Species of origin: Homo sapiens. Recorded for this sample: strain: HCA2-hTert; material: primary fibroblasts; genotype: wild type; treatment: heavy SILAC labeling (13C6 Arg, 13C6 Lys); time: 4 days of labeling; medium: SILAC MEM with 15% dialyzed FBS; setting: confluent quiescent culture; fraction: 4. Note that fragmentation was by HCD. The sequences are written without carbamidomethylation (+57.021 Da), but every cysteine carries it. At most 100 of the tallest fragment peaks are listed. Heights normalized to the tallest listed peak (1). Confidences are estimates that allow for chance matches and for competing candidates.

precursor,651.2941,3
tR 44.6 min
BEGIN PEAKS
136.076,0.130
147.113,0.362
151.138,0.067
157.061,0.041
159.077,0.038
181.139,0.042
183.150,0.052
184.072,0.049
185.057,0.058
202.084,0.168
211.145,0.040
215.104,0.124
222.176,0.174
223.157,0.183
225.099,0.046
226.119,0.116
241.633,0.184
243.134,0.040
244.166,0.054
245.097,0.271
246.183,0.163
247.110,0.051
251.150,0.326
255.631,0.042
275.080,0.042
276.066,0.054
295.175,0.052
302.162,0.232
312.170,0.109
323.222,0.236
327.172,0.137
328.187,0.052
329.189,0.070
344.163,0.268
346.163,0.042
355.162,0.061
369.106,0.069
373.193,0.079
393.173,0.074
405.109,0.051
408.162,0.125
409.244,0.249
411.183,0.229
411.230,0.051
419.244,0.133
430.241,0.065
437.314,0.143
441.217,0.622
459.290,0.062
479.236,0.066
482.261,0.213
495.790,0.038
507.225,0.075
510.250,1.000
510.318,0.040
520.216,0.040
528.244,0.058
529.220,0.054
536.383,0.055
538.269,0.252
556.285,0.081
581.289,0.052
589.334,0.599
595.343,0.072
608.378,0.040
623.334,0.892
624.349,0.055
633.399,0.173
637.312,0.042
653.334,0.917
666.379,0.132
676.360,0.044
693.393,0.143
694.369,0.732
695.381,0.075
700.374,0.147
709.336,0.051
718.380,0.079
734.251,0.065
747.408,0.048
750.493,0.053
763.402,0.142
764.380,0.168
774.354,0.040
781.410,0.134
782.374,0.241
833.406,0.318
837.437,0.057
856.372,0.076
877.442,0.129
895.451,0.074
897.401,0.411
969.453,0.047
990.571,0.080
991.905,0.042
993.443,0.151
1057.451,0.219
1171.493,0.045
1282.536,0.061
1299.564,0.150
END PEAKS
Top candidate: HLCVLASNCDEPM[Oxidation]YVK
Posterior probability: 99%
Chemical formula: C82H130N22O27S3; Calculated mass: 1950.8638 Da; Mass error: -1.7 ppm; From protein: Small ribosomal subunit protein eS12 (RPS12, P25398); Location: 48-63; Species: Homo sapiens; Order taken from the database: H1-L2
What each peak is:
- 136.076: immonium Y
- 147.113: y1
- 159.077: int AS
- 184.072: int SN-18
- 202.084: int SN
- 223.157: a2
- 245.097: int PM[Oxidation]
- 246.183: y2
- 251.150: b2
- 255.631: b4^2
- 275.080: int NC
- 276.066: int CD
- 312.170: b5^2
- 327.172: y5^2
- 373.193: int LCV
- 393.173: b3-18
- 405.109: int CDE
- 408.162: int PM[Oxidation]Y
- 409.244: y3
- 411.183: b3
- 507.225: int PM[Oxidation]YV
- 510.250: b4
- 520.216: y8-18^2
- 528.244: b9^2
- 529.220: y8^2
- 538.269: y4-18
- 556.285: y4
- 589.334: y5-64
- 595.343: a5
- 623.334: b5
- 653.334: y5
- 666.379: a6
- 676.360: b6-18
- 694.369: b6
- 718.380: y6-64
- 763.402: b7-18
- 764.380: y6-18
- 781.410: b7
- 782.374: y6
- 833.406: y7-64
- 877.442: b8-18
- 895.451: b8
- 897.401: y7
- 993.443: y8-64
- 1057.451: y8
- 1171.493: y9
- 1282.536: b11-17
- 1299.564: b11